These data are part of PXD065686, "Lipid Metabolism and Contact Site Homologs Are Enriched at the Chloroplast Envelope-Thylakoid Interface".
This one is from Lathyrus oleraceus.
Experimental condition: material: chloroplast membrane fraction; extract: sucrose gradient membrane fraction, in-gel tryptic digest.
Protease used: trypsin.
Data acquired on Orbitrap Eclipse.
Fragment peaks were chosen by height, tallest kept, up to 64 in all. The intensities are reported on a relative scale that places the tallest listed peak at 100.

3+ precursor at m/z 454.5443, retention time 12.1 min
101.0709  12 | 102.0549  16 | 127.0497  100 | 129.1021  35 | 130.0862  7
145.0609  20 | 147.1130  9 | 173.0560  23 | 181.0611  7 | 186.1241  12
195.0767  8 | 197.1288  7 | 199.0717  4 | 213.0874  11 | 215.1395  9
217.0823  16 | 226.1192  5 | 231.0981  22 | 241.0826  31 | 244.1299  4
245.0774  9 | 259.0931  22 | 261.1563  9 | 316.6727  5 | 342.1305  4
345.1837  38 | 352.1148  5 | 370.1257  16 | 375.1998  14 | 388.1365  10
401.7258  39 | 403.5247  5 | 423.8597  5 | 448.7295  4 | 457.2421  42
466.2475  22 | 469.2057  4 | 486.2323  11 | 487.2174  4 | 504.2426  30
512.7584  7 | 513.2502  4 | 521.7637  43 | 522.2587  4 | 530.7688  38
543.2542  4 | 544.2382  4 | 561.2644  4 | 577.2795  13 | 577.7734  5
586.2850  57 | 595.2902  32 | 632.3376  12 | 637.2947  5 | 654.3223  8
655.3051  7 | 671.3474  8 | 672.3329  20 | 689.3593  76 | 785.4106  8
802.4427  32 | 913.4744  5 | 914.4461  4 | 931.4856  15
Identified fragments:
- y1, 147.1130
- y2, 261.1563
- y3, 375.1998
- y4, 504.2426
- y5, 632.3376
- y5²⁺, 316.6727
- y6, 689.3593
- y6²⁺, 345.1837
- y7, 802.4427
- y7²⁺, 401.7258
- y8, 931.4856
- y8²⁺, 466.2475
- y9²⁺, 530.7688
- y10²⁺, 595.2902
- b2, 173.0560
- y1-H2O, 129.1021
- y1-NH3, 130.0862
- y2-NH3, 244.1299
- y4-H2O, 486.2323
- y4-NH3, 487.2174
- y6-H2O, 671.3474
- y6-NH3, 672.3329
- y7-NH3, 785.4106
- y8-H2O, 913.4744
- y8-H2O²⁺, 457.2421
- y9-H2O²⁺, 521.7637
- y9-NH3²⁺, 522.2587
- y10-H2O²⁺, 586.2850
- a2, 145.0609
- int. GK, 186.1241
- int. DE-CO, 217.0823
- int. EE-CO, 231.0981
- int. EE-H2O, 241.0826
- int. DE, 245.0774
- int. EE, 259.0931
- int. EEE-H2O, 370.1257
- int. EEE, 388.1365
- imm E, 102.0549
Sequence: GDEEELGKENNK, probability 0.99
Modifications: none; Monoisotopic mass: 1360.6107 Da; Error: +0.3 ppm; Intensity explained: 76%; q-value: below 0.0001; Order not shown by the fragments: G1-D2